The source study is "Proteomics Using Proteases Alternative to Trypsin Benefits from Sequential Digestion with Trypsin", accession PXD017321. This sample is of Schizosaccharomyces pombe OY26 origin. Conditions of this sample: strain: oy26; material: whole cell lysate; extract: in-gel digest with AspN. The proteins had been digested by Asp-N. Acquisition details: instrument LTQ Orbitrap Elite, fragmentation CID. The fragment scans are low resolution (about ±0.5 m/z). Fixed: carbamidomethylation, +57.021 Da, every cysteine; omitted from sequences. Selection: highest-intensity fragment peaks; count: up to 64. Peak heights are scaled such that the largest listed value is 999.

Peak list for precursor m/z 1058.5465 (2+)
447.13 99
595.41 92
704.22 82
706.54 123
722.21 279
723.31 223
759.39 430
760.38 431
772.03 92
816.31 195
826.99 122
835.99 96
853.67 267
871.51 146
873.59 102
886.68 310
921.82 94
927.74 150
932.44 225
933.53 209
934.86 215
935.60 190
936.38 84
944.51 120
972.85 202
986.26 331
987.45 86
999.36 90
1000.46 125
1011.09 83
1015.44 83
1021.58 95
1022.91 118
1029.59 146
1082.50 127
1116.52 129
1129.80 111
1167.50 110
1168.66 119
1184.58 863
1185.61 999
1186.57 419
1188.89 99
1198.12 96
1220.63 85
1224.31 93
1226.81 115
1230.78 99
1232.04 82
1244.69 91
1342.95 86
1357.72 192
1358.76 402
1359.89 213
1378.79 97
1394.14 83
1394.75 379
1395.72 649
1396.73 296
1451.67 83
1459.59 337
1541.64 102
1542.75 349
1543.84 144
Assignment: DFLAQFPIPTNLPSNKWQ
How sure: almost certain, 99%
Runners-up: none close
PTMs: none; Monoisotopic mass: 2115.0789 Da; Error: -0.2 ppm; Backbone bonds with an ion: 7 of 17; Species: Schizosaccharomyces pombe; Observed mass: 2115.078 Da
Annotated peaks: b4 447.13, b6 722.21, y6 759.39, y16++ 927.74, b8 932.44, b9 1029.59, y10 1184.58, b11 1244.69, b12 1357.72, y12 1394.75, y13 or b14 1541.64